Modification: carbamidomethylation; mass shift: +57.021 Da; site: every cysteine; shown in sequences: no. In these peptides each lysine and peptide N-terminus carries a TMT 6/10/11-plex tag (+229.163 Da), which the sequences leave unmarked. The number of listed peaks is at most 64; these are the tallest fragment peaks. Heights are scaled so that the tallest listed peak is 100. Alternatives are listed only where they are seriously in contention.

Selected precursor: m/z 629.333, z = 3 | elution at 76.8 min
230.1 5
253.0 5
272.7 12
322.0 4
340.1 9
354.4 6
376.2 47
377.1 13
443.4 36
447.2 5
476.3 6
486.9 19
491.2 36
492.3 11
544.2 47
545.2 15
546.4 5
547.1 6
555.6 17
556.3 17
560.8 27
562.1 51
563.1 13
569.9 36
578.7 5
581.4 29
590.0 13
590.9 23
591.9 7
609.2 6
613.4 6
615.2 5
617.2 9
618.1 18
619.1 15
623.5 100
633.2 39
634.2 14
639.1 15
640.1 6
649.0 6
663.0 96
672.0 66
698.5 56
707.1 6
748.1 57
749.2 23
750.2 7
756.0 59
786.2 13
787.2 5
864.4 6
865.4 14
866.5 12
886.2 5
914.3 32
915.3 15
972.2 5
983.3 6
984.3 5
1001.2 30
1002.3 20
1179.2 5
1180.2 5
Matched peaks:
- y1 +K, 376.2
- y2 +D, 491.2
- y3 +A, 562.1
- b3 +EMQ, 618.1
- b9++, 663.0
- b10++ +A, 698.5
- b11++ +D, 756.0
- a3, 590.0
- precursor-H2O+++, 623.5
- y1 M+1, 377.1
- y2 M+1, 492.3
- y3 M+1, 563.1
Top hit: EMQSFQRSTADK
Confidence: very high
Lower-ranked matches: none
Modified residues: only the fixed ones
Theoretical neutral mass: 1884.9769 Da
Share of listed intensity explained: 39%
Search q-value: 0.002
From protein: NPC1-like intracellular cholesterol transporter 1 (Npc1l1, Q6T3U4)
Species: Mus musculus
Precursor neutral mass: 1884.977 Da
Residues the ladder does not order: E1-Q3, S4-T9

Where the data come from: The sample comes from Mus musculus. Digestion was done with trypsin. The fragments were produced by CID. MS2 resolution: low (0.5 m/z tolerance).